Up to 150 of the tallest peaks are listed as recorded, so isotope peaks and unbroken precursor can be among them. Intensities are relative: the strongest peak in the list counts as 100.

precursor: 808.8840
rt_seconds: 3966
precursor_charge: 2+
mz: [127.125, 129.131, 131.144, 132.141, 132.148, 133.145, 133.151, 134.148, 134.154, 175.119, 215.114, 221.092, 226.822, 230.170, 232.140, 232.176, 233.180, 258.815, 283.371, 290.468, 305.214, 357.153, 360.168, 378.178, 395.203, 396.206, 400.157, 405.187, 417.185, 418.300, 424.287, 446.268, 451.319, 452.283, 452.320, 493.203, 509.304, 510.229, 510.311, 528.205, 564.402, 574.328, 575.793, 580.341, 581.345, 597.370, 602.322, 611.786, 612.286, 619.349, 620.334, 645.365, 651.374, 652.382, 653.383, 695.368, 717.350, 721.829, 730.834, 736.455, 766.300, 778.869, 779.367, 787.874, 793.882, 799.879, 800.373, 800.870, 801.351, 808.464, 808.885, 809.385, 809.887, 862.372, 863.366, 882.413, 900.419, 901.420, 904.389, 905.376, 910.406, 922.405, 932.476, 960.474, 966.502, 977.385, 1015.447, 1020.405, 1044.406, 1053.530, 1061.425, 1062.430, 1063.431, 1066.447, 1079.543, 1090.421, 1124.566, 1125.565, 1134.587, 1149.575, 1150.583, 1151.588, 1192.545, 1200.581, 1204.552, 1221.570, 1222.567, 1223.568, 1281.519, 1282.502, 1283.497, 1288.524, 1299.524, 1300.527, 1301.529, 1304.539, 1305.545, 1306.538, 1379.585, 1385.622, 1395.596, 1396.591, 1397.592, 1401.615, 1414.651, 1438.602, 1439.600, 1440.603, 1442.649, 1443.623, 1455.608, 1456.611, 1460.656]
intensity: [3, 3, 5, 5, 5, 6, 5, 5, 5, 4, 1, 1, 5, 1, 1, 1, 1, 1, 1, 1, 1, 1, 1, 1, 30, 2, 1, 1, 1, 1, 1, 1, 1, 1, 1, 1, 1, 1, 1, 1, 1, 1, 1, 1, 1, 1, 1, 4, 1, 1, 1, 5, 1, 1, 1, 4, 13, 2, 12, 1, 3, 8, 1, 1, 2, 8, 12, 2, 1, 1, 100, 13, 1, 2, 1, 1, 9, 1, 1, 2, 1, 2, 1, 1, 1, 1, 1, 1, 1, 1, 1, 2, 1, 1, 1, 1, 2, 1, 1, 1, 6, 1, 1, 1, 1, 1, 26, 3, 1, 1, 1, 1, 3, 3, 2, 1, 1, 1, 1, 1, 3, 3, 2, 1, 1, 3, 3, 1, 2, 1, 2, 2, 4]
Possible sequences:
1. (+304.21)-FQDVGSFDYGR, carrying a sodium ion in place of a proton (+21.982 Da) at an undetermined site, probability 0.90
Explained peaks: 127.125 -> reporter, 129.131 -> reporter, 131.144 -> reporter, 132.141 -> reporter, 132.148 -> reporter, 133.145 -> reporter, 133.151 -> reporter, 134.148 -> reporter, 134.154 -> reporter, 175.119 -> y(1), 215.114 -> y(2)-NH3, 221.092 -> YG internal, 232.140 -> y(2), 305.214 -> cleaved tag, 378.178 -> y(3)-NH3, 395.203 -> y(3), 396.206 -> y(3) isotope, 424.287 -> a(1), 452.283 -> b(1), 493.203 -> y(4)-NH3, 510.229 -> y(4), 580.341 -> b(2), 581.345 -> b(2) isotope, 717.350 -> b(3), 799.879 -> parent-H2O(2+), 800.373 -> parent-NH3(2+), 800.870 -> parent-NH3(2+) isotope, 801.351 -> y(7), 808.885 -> parent(2+), 809.385 -> parent(2+) isotope, 809.887 -> parent(2+) 2nd isotope, 882.413 -> y(8)-H2O, 900.419 -> y(8), 901.420 -> y(8) isotope, 932.476 -> a(6), 960.474 -> b(6), 1020.405 -> y(9)-NH3, 1204.552 -> b(8)-H2O, 1222.567 -> b(8), 1223.568 -> b(8) isotope, 1385.622 -> b(9), 1414.651 -> a(10), 1442.649 -> b(10)

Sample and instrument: Enzymatic digestion was performed using trypsin. Measured on Orbitrap Fusion Lumos.